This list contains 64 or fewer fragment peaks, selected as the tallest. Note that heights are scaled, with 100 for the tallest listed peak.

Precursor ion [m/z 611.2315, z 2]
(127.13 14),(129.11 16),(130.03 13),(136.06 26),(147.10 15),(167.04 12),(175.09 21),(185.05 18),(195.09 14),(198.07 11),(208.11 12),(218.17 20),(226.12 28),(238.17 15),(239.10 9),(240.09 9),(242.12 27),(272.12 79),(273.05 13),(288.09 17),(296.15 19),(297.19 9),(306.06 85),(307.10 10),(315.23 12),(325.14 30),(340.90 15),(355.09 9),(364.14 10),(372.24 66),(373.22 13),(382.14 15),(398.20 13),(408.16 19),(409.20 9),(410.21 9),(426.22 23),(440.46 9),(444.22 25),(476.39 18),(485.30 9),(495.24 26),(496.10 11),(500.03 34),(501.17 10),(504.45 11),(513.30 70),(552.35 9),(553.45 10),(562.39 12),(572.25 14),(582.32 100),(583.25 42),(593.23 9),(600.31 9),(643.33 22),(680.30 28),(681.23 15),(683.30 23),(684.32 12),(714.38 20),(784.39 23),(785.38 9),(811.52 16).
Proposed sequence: S(+79.97)ATTTPSGS(+79.97)PR - 90%; or SAT(+79.97)TTPSGS(+79.97)PR - 5%
Theoretical neutral mass: 1220.4476 Da | Cleavages seen: 4 of 10 | Protein: AP2-associated protein kinase 1 (Aak1, Q3UHJ0) | Neutral mass: 1220.448 Da
Ion assignments, taking the likeliest candidate:
- y6-H3PO4, 582.32
- y2, 272.12
- y5, 583.25
- y6, 680.30
- b3-H3PO4, 242.12
- b5-H3PO4, 444.22
- y8-H3PO4, 784.39
- y7-H3PO4, 683.30
- y1, 175.09
- y6 13C, 681.23
- y4-H3PO4, 398.20
- parent-H3PO4++, 562.39
- y7-H3PO4 13C, 684.32
- y8-H3PO4 13C, 785.38
- y5-H3PO4, 485.30

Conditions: organism=Mus musculus. Spectra were acquired on Orbitrap Fusion Lumos. Fragment m/z values are accurate only to about 0.5.